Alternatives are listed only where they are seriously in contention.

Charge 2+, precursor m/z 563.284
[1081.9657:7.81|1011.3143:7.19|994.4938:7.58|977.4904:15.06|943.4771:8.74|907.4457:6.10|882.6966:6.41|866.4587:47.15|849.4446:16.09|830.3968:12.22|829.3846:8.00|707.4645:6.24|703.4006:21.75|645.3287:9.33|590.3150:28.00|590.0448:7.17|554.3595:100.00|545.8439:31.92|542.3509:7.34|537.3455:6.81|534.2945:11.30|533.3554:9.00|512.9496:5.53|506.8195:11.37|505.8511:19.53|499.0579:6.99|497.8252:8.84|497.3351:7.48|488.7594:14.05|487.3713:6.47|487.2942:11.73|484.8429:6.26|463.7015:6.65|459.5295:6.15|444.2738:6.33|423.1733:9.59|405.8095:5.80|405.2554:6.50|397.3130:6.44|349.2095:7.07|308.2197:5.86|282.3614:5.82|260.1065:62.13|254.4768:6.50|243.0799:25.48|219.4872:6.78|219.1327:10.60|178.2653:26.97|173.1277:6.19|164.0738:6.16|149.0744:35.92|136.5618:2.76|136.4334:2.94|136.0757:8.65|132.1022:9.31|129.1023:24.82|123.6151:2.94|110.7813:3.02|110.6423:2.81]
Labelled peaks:
ion	m/z
y1+	132.1022
Y immonium	136.0757
y2+	219.1327
b2-NH3+	243.0799
b2+	260.1065
b3+	423.1733
y8-H2O++	488.7594
int. YLKE	534.2945
y5+	590.3150
y6+	703.4006
y7-NH3+	849.4446
y7+	866.4587
b7+	907.4457
y8-NH3+	977.4904
Hits:
* MQYLKENSL (very high)
Mods: none | Formula: C49H80N12O16S | Monoisotopic mass: 1124.5536 Da | Matched intensity: 36% | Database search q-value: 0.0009 | Taxon: Homo sapiens | Neutral mass: 1124.553 Da

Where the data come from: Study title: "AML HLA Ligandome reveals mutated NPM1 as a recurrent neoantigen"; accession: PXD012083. Organism(s): Homo sapiens. The peptides were not produced by a protease digestion step. Peptide fragmentation: HCD.